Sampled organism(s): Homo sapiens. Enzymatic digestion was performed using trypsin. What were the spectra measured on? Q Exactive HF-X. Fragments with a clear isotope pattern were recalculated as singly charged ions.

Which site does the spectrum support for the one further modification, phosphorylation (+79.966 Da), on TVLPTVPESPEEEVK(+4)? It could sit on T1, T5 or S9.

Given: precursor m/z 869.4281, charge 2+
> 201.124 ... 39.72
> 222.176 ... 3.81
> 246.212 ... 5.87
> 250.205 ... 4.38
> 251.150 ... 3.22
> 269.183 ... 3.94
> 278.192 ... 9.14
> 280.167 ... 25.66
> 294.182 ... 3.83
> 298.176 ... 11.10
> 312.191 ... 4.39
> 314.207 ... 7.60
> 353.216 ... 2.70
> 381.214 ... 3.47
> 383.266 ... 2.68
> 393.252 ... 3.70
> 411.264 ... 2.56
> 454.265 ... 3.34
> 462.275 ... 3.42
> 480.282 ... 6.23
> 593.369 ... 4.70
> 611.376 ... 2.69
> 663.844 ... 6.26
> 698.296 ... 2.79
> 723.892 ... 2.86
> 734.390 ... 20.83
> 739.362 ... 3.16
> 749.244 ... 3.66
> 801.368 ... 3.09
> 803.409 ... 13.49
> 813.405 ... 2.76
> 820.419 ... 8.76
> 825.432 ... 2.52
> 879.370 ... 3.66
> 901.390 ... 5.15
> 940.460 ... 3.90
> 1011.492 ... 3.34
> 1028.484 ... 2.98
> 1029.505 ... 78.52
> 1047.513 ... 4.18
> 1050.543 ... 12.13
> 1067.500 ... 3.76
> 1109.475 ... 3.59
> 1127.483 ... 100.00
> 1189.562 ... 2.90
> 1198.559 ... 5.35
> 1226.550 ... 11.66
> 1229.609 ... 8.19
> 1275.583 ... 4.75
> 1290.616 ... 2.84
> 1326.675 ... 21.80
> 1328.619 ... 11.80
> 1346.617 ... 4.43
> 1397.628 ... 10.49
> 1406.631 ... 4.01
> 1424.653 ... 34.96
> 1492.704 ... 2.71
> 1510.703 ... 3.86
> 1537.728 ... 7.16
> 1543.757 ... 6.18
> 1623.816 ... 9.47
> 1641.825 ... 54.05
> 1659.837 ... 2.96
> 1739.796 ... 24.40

The site turns out to be S9: TVLPTVPES(ph)PEEEVK(+4). What is seen for y7+ at 901.390, y9+ at 1127.483 and y10+ at 1226.550 fits S9 and does not fit T5. Supporting ion data: b2+ at 201.124, y9+ at 1127.483 and y12+ at 1424.653. Fit: S9, not T1.

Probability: 99%
Peak annotations: 201.124 is b2+; 250.205 is y2+; 280.167 is int(PTV-H2O); 294.182 is int(LPT-H2O); 298.176 is int(PTV); 312.191 is int(LPT); 314.207 is b3+; 383.266 is a4+; 393.252 is b4-H2O+; 411.264 is b4+; 593.369 is b6-H2O+; 611.376 is b6+; 663.844 is y12-H3PO4++; 734.390 is y6+; 749.244 is int(PES(ph)PEE); 803.409 is y7-H3PO4+; 901.390 is y7+; 1029.505 is y9-H3PO4+; 1109.475 is y9-H2O+; 1127.483 is y9+; 1226.550 is y10+; 1229.609 is y11-H3PO4+; 1326.675 is y12-H3PO4+; 1406.631 is y12-H2O+; 1424.653 is y12+; 1537.728 is y13+